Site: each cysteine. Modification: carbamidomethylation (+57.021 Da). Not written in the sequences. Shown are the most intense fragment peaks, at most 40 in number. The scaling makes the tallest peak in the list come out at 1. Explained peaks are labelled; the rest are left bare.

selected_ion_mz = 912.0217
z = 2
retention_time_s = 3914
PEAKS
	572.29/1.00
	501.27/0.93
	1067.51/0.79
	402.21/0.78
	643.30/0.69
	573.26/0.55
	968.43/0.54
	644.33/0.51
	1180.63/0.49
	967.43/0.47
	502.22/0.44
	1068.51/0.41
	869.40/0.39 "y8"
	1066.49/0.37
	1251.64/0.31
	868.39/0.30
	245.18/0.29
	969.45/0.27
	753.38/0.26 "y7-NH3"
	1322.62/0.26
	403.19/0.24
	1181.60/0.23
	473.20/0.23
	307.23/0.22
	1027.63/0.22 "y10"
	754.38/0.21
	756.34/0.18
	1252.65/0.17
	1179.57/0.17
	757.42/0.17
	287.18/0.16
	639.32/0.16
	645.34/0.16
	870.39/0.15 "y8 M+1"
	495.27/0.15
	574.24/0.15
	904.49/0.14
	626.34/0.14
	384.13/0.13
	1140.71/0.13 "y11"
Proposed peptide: ILNNDLLSAVTLAPNVR (prob. 60%)
Observed mass: 1822.029 Da

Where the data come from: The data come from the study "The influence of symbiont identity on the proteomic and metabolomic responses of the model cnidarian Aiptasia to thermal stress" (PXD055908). Taxonomy: Exaiptasia diaphana. Experimental condition: material: host tissue fraction (symbionts removed). Enzyme: trypsin. Mass spectrometer: Orbitrap Fusion Lumos. Fragmentation method: HCD. Fragment tolerance: 0.5 m/z.